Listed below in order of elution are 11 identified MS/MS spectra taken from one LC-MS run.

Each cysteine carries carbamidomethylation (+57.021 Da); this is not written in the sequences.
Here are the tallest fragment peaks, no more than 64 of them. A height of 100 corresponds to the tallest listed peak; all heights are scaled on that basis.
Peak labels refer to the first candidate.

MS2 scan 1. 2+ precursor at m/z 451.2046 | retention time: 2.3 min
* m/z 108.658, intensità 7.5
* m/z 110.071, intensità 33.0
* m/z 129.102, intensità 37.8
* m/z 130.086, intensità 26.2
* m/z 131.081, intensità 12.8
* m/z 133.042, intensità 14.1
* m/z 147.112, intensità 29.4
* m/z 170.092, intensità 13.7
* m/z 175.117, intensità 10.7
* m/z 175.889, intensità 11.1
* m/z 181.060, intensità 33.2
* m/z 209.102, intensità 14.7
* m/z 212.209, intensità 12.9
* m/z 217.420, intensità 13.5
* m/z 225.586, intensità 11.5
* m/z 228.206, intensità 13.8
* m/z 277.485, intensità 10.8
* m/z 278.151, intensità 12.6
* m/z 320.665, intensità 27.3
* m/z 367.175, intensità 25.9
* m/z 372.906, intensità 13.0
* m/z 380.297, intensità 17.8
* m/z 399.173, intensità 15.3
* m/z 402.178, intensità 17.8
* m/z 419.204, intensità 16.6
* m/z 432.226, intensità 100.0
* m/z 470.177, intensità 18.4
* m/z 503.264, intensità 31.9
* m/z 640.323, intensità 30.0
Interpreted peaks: y1 = 147.112, y2 = 278.151, y4 = 432.226, y5 = 503.264, y6 = 640.323, y6++ = 320.665, b4 = 470.177, y1-H2O = 129.102, y1-NH3 = 130.086, prec-CH4SO++ = 419.204, internal HA = 209.102, imm H = 110.071
ID: NM[+15.9949]HAPGMK 99%
Calculated monoisotopic mass: 900.3946 Da
Residues the ladder does not order: N1-M2, P5-G6

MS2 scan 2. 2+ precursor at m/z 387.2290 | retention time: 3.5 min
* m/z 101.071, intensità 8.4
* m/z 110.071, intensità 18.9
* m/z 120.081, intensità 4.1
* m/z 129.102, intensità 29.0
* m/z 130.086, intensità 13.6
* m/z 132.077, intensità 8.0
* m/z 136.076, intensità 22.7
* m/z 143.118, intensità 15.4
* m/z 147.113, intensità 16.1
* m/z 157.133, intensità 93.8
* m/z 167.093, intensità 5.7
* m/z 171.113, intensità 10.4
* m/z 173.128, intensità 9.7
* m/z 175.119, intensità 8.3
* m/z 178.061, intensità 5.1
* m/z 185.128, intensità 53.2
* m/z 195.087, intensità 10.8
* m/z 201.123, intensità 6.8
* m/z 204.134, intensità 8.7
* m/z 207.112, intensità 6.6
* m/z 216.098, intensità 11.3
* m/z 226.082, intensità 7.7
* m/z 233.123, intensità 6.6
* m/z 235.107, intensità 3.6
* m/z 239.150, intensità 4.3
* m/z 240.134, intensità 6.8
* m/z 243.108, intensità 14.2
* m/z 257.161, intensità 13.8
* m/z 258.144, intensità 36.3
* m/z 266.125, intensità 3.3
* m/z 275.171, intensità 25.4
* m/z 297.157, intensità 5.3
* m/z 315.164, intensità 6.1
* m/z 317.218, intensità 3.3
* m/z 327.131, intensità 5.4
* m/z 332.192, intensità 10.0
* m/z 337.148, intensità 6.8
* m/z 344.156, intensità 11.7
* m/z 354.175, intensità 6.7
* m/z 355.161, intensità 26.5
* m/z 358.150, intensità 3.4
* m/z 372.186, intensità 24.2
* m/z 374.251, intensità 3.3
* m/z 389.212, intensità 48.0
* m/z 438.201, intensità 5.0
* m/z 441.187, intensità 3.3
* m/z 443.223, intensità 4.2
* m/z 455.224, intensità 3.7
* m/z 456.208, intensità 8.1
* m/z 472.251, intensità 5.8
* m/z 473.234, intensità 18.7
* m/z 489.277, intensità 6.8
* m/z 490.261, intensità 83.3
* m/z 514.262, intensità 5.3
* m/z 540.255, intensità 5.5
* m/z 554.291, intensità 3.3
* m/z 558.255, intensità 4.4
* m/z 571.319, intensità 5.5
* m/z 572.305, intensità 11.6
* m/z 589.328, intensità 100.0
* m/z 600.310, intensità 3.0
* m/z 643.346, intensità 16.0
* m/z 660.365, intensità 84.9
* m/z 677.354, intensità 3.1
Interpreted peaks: y1 = 147.113, y2 = 275.171, y3 = 389.212, y4 = 490.261, y5 = 589.328, y6 = 660.365, b2 = 185.128, y1-H2O = 129.102, y1-NH3 = 130.086, y2-H2O = 257.161, y2-NH3 = 258.144, y3-NH3 = 372.186, y4-H2O = 472.251, y4-NH3 = 473.234, y5-H2O = 571.319, y5-NH3 = 572.305, y6-NH3 = 643.346, a2 = 157.133, internal AV-CO = 143.118, internal AV = 171.113, internal VT-CO = 173.128, internal VT = 201.123, internal TN = 216.098, internal NQ = 243.108, internal VTN-H2O = 297.157, internal VTN = 315.164, internal TNQ = 344.156, internal VTNQ = 443.223, imm Q = 101.071
ID: LAVTNQK 99%
Calculated monoisotopic mass: 772.4443 Da
Residues the ladder does not order: none

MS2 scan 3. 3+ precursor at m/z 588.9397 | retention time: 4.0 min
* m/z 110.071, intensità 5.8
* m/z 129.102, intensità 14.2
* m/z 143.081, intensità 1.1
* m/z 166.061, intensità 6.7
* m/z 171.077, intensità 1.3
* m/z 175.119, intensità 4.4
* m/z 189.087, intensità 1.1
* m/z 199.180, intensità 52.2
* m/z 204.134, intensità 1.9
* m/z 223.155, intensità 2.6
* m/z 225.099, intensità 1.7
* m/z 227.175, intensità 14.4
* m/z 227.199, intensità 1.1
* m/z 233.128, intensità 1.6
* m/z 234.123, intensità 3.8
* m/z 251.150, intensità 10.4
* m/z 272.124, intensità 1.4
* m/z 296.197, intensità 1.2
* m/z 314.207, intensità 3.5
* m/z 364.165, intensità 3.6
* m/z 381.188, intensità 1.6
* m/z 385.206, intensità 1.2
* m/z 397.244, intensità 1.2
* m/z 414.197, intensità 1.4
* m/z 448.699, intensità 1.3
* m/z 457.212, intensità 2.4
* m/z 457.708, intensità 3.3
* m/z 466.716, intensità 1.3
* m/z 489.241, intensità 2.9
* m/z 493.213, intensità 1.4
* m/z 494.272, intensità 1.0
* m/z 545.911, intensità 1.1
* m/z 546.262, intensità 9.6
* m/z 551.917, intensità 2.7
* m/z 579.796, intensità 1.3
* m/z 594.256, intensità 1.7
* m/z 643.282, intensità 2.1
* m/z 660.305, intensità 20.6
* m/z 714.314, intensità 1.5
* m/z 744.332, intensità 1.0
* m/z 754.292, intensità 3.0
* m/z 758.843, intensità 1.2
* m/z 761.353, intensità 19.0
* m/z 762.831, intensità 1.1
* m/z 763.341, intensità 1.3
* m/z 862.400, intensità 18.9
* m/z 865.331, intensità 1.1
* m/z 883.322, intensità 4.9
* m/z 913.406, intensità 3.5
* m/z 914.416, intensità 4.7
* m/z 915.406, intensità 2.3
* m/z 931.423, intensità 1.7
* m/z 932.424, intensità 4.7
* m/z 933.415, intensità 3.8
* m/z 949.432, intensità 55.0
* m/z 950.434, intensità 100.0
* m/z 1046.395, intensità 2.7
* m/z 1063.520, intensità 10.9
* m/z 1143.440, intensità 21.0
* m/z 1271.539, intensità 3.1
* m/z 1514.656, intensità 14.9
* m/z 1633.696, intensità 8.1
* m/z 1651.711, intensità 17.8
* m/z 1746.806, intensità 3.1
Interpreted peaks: y2 = 204.134, y3 = 364.165, y4 = 493.213, y5 = 594.256, y6 = 754.292, y7 = 883.322, y8 = 1046.395, y9 = 1143.440, y10 = 1271.539, y12++ = 714.314, y13 = 1514.656, y14 = 1651.711, b2 = 251.150, b5 = 494.272, y1-H2O = 129.102, y7-H2O = 865.331, y14-H2O = 1633.696, a2 = 223.155, internal HSGV = 381.188, imm H = 110.071
ID: IHSGVKPYECTECGK 99%
Calculated monoisotopic mass: 1763.7971 Da
Residues the ladder does not order: G4-V5, G14-K15

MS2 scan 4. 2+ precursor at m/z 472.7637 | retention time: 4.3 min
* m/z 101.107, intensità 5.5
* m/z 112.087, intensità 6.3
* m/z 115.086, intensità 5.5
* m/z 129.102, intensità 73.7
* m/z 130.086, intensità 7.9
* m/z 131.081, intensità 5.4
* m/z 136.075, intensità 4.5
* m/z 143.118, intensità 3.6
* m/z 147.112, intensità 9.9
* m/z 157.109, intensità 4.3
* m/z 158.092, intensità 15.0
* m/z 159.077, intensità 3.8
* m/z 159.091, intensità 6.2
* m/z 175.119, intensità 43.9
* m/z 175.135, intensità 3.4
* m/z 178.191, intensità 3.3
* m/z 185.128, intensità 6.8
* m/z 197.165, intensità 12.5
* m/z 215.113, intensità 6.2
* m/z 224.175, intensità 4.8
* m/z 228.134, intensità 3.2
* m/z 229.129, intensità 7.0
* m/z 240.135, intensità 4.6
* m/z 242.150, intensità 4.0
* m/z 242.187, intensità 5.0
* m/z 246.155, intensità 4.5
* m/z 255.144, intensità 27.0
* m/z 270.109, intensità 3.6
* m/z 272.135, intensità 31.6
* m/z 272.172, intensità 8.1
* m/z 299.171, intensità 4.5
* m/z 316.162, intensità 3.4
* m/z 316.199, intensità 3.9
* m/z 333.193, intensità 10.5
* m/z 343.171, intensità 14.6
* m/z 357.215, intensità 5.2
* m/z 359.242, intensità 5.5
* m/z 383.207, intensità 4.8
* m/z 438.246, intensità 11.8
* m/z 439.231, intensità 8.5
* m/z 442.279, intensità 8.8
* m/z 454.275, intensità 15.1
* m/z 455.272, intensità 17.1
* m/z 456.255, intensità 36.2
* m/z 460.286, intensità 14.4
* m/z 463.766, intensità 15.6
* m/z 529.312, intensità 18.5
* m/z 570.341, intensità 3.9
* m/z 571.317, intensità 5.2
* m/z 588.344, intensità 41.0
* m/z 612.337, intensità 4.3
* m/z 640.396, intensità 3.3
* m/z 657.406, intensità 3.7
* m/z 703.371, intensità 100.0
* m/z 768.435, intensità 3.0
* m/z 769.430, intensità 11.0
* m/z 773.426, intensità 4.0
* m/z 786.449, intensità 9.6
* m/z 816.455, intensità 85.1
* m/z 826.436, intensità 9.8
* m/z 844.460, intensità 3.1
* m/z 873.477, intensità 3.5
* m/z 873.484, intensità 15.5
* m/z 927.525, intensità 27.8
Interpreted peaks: y1 = 147.112, y2 = 333.193, y4 = 529.312, y5 = 657.406, y6 = 786.449, y7 = 873.484, b2 = 159.077, b6 = 612.337, y1-H2O = 129.102, y1-NH3 = 130.086, y2-NH3 = 316.162, y6-H2O = 768.435, y6-NH3 = 769.430, b3-H2O = 270.109, a2 = 131.081, imm K = 101.107, imm W = 159.091
ID: ASEKPVWK 99%
Calculated monoisotopic mass: 943.5127 Da
Residues the ladder does not order: P5-V6

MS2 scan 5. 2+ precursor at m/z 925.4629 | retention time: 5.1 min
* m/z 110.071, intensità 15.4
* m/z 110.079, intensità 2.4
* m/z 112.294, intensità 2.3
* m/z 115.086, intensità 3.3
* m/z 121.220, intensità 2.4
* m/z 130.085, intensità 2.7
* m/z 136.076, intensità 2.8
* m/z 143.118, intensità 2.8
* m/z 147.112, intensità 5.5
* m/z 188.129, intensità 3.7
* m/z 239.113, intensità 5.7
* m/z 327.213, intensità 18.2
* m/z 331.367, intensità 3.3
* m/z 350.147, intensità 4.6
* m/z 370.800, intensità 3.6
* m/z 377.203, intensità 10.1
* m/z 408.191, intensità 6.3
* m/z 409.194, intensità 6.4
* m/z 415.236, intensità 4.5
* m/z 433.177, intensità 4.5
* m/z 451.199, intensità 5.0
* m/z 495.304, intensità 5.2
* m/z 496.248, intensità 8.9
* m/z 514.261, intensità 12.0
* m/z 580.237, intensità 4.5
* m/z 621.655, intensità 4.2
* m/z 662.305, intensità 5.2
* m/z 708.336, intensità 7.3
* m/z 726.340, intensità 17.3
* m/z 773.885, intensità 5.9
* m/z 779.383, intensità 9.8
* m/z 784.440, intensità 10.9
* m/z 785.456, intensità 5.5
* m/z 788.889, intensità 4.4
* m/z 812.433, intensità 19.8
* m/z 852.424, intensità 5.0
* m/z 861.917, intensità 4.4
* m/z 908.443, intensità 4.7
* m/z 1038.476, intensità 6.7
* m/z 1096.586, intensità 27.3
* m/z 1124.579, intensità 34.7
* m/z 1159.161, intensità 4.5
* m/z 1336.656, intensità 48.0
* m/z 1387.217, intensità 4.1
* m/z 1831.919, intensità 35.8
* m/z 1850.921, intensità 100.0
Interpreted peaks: y1 = 147.112, y3 = 377.203, y4 = 514.261, y6 = 726.340, y9 = 1038.476, b3 = 327.213, b5 = 495.304, b8 = 812.433, b11 = 1124.579, b13 = 1336.656, y1-NH3 = 130.085, y4-H2O = 496.248, y6-H2O = 708.336, b15-NH3++ = 779.383, a2 = 143.118, a8 = 784.440, a11 = 1096.586, internal HT = 239.113, internal PDH = 350.147, internal PDHTE = 580.237, imm H = 110.071, imm Y = 136.076
ID: GIRPAPGYPSQPDHTEK 90%
Calculated monoisotopic mass: 1848.9119 Da
Residues the ladder does not order: G1-R3, P4-A5, P6-Y8, P9-Q11, P12-D13, T15-E16

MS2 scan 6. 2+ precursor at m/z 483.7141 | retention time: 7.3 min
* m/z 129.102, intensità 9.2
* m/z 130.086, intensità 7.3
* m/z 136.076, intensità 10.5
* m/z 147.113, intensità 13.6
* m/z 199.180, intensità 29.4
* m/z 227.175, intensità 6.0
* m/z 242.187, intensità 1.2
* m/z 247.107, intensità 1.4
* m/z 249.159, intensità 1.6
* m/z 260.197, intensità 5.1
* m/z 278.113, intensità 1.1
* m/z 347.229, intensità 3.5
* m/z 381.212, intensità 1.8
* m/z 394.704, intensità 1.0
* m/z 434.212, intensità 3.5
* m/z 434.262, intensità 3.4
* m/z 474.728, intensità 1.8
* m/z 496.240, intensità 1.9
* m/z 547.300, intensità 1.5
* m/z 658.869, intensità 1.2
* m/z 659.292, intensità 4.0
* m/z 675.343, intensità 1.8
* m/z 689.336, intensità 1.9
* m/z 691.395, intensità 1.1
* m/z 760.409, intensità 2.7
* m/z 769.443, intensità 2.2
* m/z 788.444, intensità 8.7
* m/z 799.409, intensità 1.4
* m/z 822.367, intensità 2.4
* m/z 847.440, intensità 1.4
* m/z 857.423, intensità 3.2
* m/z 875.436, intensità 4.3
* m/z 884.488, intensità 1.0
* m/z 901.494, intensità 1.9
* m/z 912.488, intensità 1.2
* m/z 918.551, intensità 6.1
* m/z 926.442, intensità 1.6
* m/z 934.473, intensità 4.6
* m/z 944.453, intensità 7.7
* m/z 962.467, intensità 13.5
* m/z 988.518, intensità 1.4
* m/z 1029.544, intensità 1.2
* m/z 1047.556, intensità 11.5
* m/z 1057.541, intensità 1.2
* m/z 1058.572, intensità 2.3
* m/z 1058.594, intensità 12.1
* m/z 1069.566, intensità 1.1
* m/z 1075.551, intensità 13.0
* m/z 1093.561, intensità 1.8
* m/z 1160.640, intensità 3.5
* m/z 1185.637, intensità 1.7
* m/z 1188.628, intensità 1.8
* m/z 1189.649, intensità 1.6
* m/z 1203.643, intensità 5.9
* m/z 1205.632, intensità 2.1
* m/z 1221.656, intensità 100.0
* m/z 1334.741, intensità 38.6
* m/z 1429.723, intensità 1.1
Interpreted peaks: y1 = 147.113, y3 = 381.212, y4 = 496.240, y6 = 822.367, y1-H2O = 129.102, y1-NH3 = 130.086, imm Y = 136.076
ID: GSYYDSFK 90%
Calculated monoisotopic mass: 965.4131 Da
Residues the ladder does not order: G1-S2, S6-F7

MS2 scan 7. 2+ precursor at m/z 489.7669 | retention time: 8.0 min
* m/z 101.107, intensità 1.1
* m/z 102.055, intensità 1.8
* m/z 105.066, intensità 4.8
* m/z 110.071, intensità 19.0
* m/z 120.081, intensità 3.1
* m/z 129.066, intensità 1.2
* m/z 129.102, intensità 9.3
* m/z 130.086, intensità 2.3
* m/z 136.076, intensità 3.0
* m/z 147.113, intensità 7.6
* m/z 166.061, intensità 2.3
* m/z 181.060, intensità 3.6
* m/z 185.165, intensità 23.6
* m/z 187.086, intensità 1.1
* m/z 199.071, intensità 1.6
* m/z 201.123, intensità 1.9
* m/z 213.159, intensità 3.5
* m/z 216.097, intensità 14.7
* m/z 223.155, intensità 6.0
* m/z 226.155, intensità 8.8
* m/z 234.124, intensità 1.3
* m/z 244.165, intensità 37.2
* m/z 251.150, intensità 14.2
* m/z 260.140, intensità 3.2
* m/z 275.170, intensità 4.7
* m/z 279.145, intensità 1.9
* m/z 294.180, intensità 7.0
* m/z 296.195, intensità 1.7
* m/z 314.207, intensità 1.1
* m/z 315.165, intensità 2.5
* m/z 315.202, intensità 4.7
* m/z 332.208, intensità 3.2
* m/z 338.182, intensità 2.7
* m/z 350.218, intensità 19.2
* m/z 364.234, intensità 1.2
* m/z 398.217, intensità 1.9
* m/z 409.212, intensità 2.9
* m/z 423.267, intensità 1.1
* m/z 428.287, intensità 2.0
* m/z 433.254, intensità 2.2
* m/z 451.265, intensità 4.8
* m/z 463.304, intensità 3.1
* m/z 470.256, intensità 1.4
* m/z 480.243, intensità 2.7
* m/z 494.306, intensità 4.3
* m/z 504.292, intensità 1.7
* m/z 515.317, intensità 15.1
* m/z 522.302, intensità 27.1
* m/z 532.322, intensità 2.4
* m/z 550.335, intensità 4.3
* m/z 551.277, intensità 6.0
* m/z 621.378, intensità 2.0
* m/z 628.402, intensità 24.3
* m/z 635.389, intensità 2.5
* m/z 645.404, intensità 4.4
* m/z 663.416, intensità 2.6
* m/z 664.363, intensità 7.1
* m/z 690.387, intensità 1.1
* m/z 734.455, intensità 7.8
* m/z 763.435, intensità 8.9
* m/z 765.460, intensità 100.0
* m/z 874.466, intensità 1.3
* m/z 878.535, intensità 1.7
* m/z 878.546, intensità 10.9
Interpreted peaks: y1 = 147.113, y2 = 294.180, y3 = 409.212, y4 = 480.243, y5 = 551.277, y6 = 664.363, y7 = 763.435, b2 = 216.097, b3 = 315.165, y1-H2O = 129.102, y1-NH3 = 130.086, y8-NH3 = 874.466, b2-NH3 = 199.071, imm K = 101.107, imm F = 120.081
ID: SQVIAADFK 90%
Calculated monoisotopic mass: 977.5182 Da
Residues the ladder does not order: S1-Q2

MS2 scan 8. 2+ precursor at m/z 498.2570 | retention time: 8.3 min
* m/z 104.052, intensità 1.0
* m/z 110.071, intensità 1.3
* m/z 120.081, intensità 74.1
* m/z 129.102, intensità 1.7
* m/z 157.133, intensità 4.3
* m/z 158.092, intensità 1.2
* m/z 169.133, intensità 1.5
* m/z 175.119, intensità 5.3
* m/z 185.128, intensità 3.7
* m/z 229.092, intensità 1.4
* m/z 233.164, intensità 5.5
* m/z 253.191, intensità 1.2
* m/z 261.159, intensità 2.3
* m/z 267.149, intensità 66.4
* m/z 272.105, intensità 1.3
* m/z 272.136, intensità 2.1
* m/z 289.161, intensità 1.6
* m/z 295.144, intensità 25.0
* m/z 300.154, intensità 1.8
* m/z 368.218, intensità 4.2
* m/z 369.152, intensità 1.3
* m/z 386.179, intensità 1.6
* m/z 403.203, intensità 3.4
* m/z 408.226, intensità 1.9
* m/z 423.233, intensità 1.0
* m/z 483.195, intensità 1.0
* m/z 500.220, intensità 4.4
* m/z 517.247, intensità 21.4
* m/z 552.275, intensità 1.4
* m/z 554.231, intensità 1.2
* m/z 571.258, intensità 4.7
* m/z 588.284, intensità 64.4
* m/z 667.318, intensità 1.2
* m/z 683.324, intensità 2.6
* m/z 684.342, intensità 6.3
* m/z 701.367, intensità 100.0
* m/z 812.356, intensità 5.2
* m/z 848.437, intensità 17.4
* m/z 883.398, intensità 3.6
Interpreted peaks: y1 = 175.119, y2 = 289.161, y3 = 403.203, y4 = 517.247, y5 = 588.284, y6 = 701.367, y7 = 848.437, b2 = 295.144, b3 = 408.226, y1-NH3 = 158.092, y2-NH3 = 272.136, y3-NH3 = 386.179, y4-NH3 = 500.220, y5-NH3 = 571.258, y6-NH3 = 684.342, a2 = 267.149, internal LA-CO = 157.133, internal LA = 185.128, internal NN = 229.092, internal FL-CO = 233.164, internal FL = 261.159, imm F = 120.081
ID: FFLANNNR 99%
Calculated monoisotopic mass: 994.4985 Da
Residues the ladder does not order: none

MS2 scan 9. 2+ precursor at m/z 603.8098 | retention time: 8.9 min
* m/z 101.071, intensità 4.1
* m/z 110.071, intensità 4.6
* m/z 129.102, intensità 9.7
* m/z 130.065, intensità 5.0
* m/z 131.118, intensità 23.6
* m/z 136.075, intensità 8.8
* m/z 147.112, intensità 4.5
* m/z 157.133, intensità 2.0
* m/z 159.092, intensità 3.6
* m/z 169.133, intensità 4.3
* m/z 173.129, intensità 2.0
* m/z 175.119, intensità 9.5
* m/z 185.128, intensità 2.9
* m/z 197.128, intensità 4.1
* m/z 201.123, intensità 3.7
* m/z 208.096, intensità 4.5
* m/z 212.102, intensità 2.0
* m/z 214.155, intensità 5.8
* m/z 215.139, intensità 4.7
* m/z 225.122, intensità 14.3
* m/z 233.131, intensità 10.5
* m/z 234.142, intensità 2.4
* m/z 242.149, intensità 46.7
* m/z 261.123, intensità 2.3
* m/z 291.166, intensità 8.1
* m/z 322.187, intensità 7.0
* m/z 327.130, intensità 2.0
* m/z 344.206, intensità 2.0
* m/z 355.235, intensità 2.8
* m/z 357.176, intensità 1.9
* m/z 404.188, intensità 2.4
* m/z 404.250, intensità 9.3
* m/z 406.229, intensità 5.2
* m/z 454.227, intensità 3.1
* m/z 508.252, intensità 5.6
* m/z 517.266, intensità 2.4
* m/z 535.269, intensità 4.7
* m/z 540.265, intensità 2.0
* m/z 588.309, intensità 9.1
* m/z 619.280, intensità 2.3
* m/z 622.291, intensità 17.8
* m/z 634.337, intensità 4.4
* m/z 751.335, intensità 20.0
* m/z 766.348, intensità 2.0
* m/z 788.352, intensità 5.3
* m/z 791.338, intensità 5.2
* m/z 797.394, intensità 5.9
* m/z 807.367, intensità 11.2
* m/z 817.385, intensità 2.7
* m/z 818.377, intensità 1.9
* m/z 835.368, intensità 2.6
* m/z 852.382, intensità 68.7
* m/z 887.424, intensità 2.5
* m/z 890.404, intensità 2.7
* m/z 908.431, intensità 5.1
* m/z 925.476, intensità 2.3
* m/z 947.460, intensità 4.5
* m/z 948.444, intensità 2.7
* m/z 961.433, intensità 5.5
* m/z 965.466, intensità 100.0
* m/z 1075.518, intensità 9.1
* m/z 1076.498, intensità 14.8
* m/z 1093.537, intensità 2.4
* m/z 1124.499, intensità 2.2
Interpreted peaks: y1 = 175.119, y2 = 322.187, y4 = 508.252, y5 = 622.291, y6 = 751.335, y7 = 852.382, y8 = 965.466, b2 = 242.149, b3 = 355.235, y8-H2O = 947.460, y8-NH3 = 948.444, y9-H2O = 1075.518, y9-NH3 = 1076.498, b2-NH3 = 225.122, a2 = 214.155, internal IT-H2O = 197.128, internal IT = 215.139, imm Q = 101.071
ID: LQITENGEFR 99%
Calculated monoisotopic mass: 1205.6041 Da
Residues the ladder does not order: L1-Q2, G7-E8

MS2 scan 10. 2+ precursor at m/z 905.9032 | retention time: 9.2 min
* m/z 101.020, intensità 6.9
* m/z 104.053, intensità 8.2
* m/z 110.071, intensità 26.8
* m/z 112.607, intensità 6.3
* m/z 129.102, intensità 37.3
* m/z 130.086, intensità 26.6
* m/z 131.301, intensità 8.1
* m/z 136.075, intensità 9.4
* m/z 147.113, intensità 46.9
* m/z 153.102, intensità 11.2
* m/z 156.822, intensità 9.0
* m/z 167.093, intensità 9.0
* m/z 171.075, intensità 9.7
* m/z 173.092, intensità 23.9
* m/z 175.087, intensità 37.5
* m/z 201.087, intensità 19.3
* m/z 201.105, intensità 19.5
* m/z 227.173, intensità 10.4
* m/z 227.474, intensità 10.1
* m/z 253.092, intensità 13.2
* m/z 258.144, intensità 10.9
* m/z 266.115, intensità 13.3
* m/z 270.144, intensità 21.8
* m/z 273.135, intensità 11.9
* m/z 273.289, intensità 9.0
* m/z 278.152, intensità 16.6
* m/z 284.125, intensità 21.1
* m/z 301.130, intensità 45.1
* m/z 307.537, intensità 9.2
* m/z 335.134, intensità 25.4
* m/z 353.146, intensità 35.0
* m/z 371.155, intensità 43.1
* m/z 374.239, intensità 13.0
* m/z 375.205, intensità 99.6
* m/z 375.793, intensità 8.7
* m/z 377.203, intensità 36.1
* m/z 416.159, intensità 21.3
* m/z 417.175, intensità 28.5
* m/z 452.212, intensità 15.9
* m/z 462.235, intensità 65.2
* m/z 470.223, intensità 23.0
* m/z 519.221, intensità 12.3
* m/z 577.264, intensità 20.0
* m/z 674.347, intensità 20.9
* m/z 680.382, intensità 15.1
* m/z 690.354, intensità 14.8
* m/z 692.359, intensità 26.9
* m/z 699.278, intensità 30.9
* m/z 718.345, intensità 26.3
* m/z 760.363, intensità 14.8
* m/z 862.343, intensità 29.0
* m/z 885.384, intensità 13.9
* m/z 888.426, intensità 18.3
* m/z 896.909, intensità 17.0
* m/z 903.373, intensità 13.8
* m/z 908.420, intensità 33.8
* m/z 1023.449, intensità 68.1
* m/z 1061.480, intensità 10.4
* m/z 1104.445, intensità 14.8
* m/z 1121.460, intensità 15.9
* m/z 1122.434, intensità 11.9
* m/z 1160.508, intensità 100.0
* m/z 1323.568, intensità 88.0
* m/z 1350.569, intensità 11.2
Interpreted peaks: y1 = 147.113, y2 = 278.152, y3 = 375.205, y4 = 462.235, y5 = 577.264, y6 = 690.354, y8 = 908.420, y9 = 1023.449, y10 = 1160.508, y11 = 1323.568, b2 = 201.087, b8 = 903.373, b10 = 1121.460, y1-H2O = 129.102, y1-NH3 = 130.086, y7-NH3 = 760.363, b3-H2O = 284.125, b4-H2O = 371.155, b5-H2O = 470.223, b8-H2O = 885.384, a2 = 173.092, internal HD = 253.092, internal YH-CO = 273.135, internal YH = 301.130, internal YHD = 416.159, imm M = 104.053, imm H = 110.071, imm Y = 136.075
ID: EATSVYHDMSIDSPMK 99%
Calculated monoisotopic mass: 1809.7913 Da
Residues the ladder does not order: E1-A2, T3-V5, M9-S10

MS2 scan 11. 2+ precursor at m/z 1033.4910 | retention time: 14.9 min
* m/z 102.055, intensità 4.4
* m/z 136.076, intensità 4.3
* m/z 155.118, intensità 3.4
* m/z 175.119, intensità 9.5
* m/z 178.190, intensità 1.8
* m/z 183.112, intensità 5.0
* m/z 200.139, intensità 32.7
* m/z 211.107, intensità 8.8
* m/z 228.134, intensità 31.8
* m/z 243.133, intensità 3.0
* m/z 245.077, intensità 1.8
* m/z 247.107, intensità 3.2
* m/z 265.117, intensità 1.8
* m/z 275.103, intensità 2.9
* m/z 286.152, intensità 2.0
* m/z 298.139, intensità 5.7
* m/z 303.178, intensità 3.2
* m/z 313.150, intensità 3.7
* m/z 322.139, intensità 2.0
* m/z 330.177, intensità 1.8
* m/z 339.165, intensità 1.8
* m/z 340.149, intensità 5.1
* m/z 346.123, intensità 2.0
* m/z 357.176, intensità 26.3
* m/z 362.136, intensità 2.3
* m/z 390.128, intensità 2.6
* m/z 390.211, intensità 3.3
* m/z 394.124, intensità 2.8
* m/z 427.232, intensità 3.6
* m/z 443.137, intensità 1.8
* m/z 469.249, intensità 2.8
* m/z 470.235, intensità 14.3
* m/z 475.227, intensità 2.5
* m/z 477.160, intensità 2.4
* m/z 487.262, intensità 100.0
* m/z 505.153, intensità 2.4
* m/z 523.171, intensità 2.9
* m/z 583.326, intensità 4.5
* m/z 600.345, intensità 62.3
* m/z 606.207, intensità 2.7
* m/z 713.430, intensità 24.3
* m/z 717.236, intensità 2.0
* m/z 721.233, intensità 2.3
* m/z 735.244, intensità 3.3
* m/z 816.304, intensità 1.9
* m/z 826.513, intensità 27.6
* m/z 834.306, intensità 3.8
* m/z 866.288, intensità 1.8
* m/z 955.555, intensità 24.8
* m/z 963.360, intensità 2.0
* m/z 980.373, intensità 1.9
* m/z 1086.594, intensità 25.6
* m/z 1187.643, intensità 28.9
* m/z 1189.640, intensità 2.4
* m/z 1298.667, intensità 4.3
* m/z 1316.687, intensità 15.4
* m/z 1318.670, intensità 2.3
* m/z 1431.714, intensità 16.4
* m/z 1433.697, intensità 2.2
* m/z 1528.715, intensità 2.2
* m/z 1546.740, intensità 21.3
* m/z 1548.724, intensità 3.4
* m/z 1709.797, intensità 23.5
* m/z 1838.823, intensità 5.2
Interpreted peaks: y1 = 175.119, y3 = 303.178, y4 = 390.211, y5 = 487.262, y6 = 600.345, y7 = 713.430, y8 = 826.513, y9 = 955.555, y10 = 1086.594, y11 = 1187.643, y12 = 1316.687, y13 = 1431.714, y14 = 1546.740, y15 = 1709.797, b2 = 228.134, b3 = 357.176, y3-NH3 = 286.152, y5-H2O = 469.249, y5-NH3 = 470.235, y12-H2O = 1298.667, y14-H2O = 1528.715, b2-NH3 = 211.107, b3-H2O = 339.165, b3-NH3 = 340.149, b8-NH3 = 963.360, a2 = 200.139, internal LE = 243.133, internal DE = 245.077, internal PSGA = 313.150, internal DET = 346.123, internal ETM = 362.136, internal YDD = 394.124, imm E = 102.055, imm Y = 136.076
ID: NLEYDDETMELILPSGAR 99%
Calculated monoisotopic mass: 2064.9674 Da
Residues the ladder does not order: N1-L2, G16-A17

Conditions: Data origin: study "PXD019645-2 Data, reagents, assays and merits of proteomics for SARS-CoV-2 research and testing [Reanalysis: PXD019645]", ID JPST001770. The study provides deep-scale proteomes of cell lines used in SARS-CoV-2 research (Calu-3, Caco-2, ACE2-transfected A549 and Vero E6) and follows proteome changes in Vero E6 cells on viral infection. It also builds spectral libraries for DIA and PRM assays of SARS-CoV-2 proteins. The protease used was trypsin. The measurements were made on Orbitrap Fusion Lumos.